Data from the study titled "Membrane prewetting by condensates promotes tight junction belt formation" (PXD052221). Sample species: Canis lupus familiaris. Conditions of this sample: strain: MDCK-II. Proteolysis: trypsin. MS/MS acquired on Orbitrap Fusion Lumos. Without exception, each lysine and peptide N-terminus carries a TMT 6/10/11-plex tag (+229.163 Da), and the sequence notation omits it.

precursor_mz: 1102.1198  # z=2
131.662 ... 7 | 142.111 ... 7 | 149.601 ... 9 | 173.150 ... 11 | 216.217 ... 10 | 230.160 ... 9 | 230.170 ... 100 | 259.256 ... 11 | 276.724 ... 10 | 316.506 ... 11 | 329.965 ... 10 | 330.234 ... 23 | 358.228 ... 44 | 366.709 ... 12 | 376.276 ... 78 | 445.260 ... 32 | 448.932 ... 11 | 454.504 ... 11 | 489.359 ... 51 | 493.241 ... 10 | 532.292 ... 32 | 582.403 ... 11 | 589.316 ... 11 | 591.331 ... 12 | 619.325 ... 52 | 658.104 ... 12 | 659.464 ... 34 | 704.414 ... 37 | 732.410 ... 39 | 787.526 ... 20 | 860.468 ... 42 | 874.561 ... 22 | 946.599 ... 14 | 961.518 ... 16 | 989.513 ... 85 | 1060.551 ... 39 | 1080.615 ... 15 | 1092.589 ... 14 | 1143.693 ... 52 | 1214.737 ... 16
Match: QSSSIQEAPTASQGLLK
Posterior probability: 99%
Error: -0.5 ppm
Intensity explained: 79%
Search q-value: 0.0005
Annotation:
whole tag 230.170
b7 989.513
y1 376.276
y9 1143.693
b4 619.325
y2 489.359
b1 358.228
b6 860.468
b5 732.410
b8 1060.551
a5 704.414
y4 659.464
b2 445.260
b3 532.292
a1 330.234
y6 874.561
y5 787.526
a7 961.518
y10 1214.737
a4 591.331